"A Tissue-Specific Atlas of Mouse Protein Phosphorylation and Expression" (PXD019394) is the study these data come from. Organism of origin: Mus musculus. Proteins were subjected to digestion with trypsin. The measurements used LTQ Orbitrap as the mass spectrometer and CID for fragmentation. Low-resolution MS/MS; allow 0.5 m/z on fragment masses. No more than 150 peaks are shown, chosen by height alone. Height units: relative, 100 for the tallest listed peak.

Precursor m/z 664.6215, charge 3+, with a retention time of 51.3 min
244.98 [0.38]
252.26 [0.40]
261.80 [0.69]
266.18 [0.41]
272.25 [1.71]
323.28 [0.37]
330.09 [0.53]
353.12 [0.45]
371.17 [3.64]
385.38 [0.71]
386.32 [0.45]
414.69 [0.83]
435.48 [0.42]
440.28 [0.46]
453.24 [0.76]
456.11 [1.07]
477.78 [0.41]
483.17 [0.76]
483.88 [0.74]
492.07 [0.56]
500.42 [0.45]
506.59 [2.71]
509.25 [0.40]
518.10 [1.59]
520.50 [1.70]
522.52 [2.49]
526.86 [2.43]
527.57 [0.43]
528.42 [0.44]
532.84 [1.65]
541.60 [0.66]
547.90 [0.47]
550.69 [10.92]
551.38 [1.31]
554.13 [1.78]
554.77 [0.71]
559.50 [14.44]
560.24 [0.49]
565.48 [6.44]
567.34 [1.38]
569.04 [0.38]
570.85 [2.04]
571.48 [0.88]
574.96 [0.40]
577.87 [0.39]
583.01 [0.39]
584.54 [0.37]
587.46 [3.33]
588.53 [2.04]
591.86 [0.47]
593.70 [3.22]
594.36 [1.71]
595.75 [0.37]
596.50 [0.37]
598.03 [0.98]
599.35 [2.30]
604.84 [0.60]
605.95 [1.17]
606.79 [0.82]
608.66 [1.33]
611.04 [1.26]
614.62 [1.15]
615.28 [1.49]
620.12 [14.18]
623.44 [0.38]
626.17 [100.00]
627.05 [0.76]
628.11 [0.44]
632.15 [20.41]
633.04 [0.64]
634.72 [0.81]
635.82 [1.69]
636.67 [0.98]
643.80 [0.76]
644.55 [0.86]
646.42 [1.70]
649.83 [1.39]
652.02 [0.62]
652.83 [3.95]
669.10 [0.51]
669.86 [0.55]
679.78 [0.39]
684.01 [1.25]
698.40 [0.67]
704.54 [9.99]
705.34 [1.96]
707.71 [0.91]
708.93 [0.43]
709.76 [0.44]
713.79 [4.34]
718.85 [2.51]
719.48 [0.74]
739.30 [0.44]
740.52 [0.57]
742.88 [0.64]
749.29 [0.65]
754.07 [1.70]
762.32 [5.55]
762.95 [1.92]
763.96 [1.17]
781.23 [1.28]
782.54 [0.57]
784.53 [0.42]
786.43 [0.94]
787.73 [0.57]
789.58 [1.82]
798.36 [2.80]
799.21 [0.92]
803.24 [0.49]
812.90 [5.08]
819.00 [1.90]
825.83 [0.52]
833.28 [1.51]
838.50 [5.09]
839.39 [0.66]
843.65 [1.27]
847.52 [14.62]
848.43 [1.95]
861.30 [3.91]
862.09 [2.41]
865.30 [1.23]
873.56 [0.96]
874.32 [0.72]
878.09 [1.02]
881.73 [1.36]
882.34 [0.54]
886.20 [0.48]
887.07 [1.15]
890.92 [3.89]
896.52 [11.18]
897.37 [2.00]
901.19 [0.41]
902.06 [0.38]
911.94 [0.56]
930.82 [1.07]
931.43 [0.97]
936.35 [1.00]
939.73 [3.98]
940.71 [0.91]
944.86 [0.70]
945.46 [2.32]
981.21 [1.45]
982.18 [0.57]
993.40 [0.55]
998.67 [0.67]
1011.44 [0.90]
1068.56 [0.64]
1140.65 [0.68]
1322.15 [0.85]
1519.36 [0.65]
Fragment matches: 371.17 b4-H3PO4, 506.59 y8++, 522.52 y4, 565.48 y14-H3PO4+++, 570.85 y9++, 626.17 y10-H2O++, 632.15 prec-H3PO4+++, 718.85 y11++, 762.32 y12++, 812.90 y13++, 847.52 y14-H3PO4++, 861.30 b14++, 890.92 y15-H3PO4++, 896.52 y14++, 939.73 y15++
Rank 1: LSS[+79.9663]TSS[+79.9663]EETQLFHIPR (70%); or LSS[+79.9663]TS[+79.9663]SEETQLFHIPR (10%); or LS[+79.9663]STSS[+79.9663]EETQLFHIPR (5%)
Protein match: Prominin-2 (Prom2, Q3UUY6) | Protein positions: 814-829 | Protein's organism: Mus musculus